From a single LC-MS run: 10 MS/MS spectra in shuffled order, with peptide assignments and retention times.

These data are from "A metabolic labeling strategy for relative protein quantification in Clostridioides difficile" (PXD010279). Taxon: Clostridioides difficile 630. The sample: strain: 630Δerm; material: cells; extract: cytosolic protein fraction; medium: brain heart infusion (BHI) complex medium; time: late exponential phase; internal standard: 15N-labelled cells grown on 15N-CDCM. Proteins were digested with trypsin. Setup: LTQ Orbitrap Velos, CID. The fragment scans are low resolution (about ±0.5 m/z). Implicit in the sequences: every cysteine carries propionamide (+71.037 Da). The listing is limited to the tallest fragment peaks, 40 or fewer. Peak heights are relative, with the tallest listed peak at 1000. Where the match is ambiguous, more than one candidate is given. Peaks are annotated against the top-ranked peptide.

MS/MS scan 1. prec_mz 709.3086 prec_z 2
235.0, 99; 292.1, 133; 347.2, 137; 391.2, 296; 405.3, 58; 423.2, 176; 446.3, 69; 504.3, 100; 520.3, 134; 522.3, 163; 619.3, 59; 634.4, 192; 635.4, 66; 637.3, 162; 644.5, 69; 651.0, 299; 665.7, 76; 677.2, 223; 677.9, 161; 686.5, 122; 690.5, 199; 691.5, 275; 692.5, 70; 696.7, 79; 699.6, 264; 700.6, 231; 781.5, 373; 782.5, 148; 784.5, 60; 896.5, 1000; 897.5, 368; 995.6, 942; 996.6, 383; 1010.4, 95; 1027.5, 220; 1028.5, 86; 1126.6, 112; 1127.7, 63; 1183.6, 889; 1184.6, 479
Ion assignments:
* 391.2 = y3
* 520.3 = y4
* 634.4 = y5
* 781.5 = y6
* 896.5 = y7
* 995.6 = y8
* 1126.6 = y9
* 1183.6 = y10
* 665.7 = y11^2
* 235.0 = b2
* 292.1 = b3
* 423.2 = b4
* 522.3 = b5
* 637.3 = b6
* 784.5 = b7
* 1027.5 = b9
* 405.3 = b4-H2O
* 504.3 = b5-H2O
* 619.3 = b6-H2O
* 1010.4 = b9-NH3
* 635.4 = y5 13C
* 782.5 = y6 13C
* 897.5 = y7 13C
* 996.6 = y8 13C
* 1028.5 = b9 13C
* 1127.7 = y9 13C
* 1184.6 = y10 13C
Peptide call: SM(+15.99)GMVDFNEPFK, 99%
Eluted at 58.3 min

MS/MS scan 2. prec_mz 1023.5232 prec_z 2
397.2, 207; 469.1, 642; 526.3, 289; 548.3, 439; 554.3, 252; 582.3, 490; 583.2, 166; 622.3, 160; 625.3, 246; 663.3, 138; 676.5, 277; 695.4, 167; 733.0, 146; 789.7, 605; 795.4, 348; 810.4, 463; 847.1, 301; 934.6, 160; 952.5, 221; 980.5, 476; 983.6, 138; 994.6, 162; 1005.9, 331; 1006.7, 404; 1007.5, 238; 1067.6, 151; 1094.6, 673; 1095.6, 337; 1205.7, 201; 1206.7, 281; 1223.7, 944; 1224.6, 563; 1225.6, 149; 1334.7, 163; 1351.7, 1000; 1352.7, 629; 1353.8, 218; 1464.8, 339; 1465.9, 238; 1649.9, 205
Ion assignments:
* 397.2 = y3
* 526.3 = y4
* 625.3 = y5
* 795.4 = y7
* 980.5 = y9
* 1094.6 = y10
* 1223.7 = y11
* 1351.7 = y12
* 676.5 = y12^2
* 1464.8 = y13
* 733.0 = y13^2
* 789.7 = y14^2
* 847.1 = y15^2
* 469.1 = b4
* 582.3 = b5
* 695.4 = b6
* 952.5 = b8
* 1649.9 = b15
* 1334.7 = y12-NH3
* 934.6 = b8-H2O
* 554.3 = a5
* 583.2 = b5 13C
* 1095.6 = y10 13C
* 1224.6 = y11 13C
* 1352.7 = y12 13C
* 1465.9 = y13 13C
Peptide call: (-17.03)-QIEDIIKENGQGLVESYK, 99%
Eluted at 73.2 min

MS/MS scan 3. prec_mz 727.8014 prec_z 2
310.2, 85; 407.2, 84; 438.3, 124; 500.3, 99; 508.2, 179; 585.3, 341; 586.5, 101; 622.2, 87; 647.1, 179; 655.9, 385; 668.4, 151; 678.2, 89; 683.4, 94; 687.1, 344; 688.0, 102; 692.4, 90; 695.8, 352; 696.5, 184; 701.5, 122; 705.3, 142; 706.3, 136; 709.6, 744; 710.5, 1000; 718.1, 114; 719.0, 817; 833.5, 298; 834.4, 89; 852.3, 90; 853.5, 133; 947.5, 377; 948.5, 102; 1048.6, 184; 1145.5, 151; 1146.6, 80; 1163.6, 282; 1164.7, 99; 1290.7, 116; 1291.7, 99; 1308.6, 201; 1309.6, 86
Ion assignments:
* 310.2 = y2
* 438.3 = y3
* 585.3 = y4
* 833.5 = y6
* 947.5 = y7
* 1048.6 = y8
* 1163.6 = y9
* 655.9 = y10^2
* 407.2 = b4
* 508.2 = b5
* 622.2 = b6
* 1308.6 = b11
* 705.3 = b7-H2O
* 852.3 = b8-H2O
* 853.5 = b8-NH3
* 1145.5 = b10 or y9-H2O
* 719.0 = parent-H2O^2
* 586.5 = y4 13C
* 834.4 = y6 13C
* 948.5 = y7 13C
* 1164.7 = y9 13C
* 1309.6 = b11 13C
Peptide call: GSM(+15.99)DTNTFM(+15.99)QYK, 99%
Eluted at 32.5 min

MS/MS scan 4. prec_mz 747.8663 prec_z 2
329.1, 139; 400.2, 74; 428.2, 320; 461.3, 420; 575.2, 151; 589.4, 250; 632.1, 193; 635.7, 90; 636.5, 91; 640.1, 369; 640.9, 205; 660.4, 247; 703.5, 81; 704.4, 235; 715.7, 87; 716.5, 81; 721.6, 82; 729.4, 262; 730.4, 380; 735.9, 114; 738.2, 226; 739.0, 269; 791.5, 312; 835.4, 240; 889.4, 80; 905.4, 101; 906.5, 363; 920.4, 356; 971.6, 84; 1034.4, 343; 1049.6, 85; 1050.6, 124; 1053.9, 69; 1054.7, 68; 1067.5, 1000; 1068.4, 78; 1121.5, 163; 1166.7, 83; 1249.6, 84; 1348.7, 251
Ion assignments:
* 461.3 = y4
* 589.4 = y5
* 660.4 = y6
* 791.5 = y7
* 920.4 = y8
* 1067.5 = y9
* 1166.7 = y10
* 329.1 = b3
* 428.2 = b4
* 575.2 = b5
* 704.4 = b6
* 835.4 = b7
* 906.5 = b8
* 1034.4 = b9
* 1121.5 = b10
* 1249.6 = b11
* 1348.7 = b12
* 1049.6 = y9-H2O
* 1050.6 = y9-NH3
* 889.4 = b8-NH3
* 400.2 = a4
* 739.0 = parent-H2O^2
* 1068.4 = y9 13C
Peptide call: DVNVFEMAQSQVK, 99%
Eluted at 65.4 min

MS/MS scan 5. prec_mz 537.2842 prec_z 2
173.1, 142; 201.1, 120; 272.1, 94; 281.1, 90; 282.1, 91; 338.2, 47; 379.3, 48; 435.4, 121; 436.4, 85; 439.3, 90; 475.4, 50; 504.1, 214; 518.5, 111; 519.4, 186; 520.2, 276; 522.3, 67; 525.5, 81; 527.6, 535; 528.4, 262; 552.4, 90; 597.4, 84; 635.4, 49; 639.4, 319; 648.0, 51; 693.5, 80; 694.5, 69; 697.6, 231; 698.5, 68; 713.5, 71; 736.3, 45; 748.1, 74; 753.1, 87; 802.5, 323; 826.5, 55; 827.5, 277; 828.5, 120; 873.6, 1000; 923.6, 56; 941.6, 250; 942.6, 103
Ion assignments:
* 338.2 = y2
* 439.3 = y3
* 552.4 = y4
* 639.4 = y5
* 802.5 = y6
* 873.6 = y7
* 201.1 = b2
* 272.1 = b3
* 435.4 = b4
* 522.3 = b5
* 635.4 = b6
* 173.1 = a2
Peptide call: SIAYSITYR, 99%
Eluted at 53.0 min

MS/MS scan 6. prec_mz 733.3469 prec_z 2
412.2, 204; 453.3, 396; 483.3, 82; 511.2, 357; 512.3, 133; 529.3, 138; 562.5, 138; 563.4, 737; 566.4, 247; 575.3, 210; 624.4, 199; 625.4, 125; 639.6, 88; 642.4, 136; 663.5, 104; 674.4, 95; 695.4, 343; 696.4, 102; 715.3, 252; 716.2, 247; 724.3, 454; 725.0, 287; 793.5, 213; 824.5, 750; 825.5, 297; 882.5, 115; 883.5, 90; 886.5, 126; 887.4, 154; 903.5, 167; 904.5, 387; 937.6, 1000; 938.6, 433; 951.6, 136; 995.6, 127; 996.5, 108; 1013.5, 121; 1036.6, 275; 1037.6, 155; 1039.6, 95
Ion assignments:
* 453.3 = y3
* 566.4 = y4
* 695.4 = y5
* 824.5 = y6
* 937.6 = y7
* 1036.6 = y8
* 529.3 = b5
* 642.4 = b6
* 1013.5 = b9
* 412.2 = b4-H2O
* 511.2 = b5-H2O
* 624.4 = b6-H2O
* 882.5 = b8-H2O
* 995.6 = b9-H2O
* 724.3 = parent-H2O^2
* 696.4 = y5 13C
* 825.5 = y6 13C
* 938.6 = y7 13C
* 1037.6 = y8 13C
Peptide call: EGNEVIEEIYDR, 99%
Eluted at 59.4 min

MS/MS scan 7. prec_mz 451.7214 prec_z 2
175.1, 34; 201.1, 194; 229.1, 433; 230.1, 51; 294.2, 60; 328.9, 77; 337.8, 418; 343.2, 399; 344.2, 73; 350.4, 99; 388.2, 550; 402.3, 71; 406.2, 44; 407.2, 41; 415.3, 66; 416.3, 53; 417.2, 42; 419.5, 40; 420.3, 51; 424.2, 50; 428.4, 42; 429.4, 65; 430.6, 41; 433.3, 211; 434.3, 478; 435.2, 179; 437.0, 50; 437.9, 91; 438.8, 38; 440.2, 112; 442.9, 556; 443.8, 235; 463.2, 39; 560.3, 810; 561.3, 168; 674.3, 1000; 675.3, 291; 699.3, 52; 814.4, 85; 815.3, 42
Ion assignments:
* 175.1 = y1
* 463.2 = y4
* 560.3 = y5
* 674.3 = y6
* 337.8 = y6^2
* 402.3 = y7^2
* 229.1 = b2
* 343.2 = b3
* 440.2 = b4
* 201.1 = a2
* 442.9 = parent-H2O^2
* 561.3 = y5 13C
* 675.3 = y6 13C
Peptide call: VENPSSNR, 95%
Eluted at 11.9 min

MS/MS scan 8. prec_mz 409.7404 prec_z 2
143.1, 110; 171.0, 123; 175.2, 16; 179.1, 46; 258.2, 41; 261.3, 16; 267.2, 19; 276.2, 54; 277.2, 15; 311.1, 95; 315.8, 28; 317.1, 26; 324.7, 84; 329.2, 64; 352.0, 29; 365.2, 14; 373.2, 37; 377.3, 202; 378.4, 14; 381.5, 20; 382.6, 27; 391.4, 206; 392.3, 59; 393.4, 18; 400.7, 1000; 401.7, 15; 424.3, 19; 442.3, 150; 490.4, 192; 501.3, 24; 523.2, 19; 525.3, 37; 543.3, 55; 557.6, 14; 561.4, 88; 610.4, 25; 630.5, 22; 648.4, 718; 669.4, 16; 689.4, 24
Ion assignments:
* 175.2 = y1
* 276.2 = y2
* 377.3 = y3
* 490.4 = y4
* 561.4 = y5
* 648.4 = y6
* 324.7 = y6^2
* 171.0 = b2
* 329.2 = b4
* 442.3 = b5
* 630.5 = y6-H2O
* 311.1 = b4-H2O
* 525.3 = b6-H2O
* 143.1 = a2
* 400.7 = parent-H2O^2
* 378.4 = y3 13C
Peptide call: GISALTTR, 99%
Eluted at 33.6 min

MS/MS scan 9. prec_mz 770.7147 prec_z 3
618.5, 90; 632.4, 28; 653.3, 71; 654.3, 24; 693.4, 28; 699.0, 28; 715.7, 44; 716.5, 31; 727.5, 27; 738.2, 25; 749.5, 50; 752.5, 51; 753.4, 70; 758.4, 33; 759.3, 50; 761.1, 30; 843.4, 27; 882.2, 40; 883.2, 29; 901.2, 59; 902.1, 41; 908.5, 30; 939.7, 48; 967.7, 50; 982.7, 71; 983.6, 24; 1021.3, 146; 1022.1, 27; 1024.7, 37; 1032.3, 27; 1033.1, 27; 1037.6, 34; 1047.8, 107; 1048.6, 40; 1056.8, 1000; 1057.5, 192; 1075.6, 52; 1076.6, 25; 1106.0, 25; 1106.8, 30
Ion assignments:
* 632.4 = y6
* 908.5 = y8
* 1037.6 = y9
* 618.5 = y11^2
* 1021.3 = y17^2
* 1056.8 = y18^2
* 1075.6 = b9
* 1047.8 = y18-H2O^2
* 1057.5 = b9-H2O
* 1076.6 = b9 13C
Peptide call: VVAYDYHLNPTEEFEVGTVK, 99%
Eluted at 75.4 min

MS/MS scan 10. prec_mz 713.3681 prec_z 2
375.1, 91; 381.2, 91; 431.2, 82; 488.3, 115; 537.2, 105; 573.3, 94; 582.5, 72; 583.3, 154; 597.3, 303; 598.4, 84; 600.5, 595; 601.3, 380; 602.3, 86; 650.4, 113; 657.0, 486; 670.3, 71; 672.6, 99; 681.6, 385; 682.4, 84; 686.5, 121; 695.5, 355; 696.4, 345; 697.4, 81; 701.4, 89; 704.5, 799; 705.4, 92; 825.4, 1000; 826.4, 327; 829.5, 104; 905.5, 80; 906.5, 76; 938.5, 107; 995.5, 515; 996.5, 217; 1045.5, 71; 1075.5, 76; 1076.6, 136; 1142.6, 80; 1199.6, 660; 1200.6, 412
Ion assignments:
* 381.2 = y3
* 597.3 = y5
* 825.4 = y7
* 938.5 = y8
* 995.5 = y9
* 1142.6 = y10
* 1199.6 = y11
* 600.5 = y11^2
* 657.0 = y12^2
* 431.2 = b4
* 488.3 = b5
* 829.5 = b8
* 1045.5 = b10
* 583.3 = b6-H2O
* 704.5 = parent-H2O^2
* 598.4 = y5 13C
* 826.4 = y7 13C
* 996.5 = y9 13C
* 1200.6 = y11 13C
Peptide call: ILGM(+15.99)GIIDSEYAK, 99%
Eluted at 56.0 min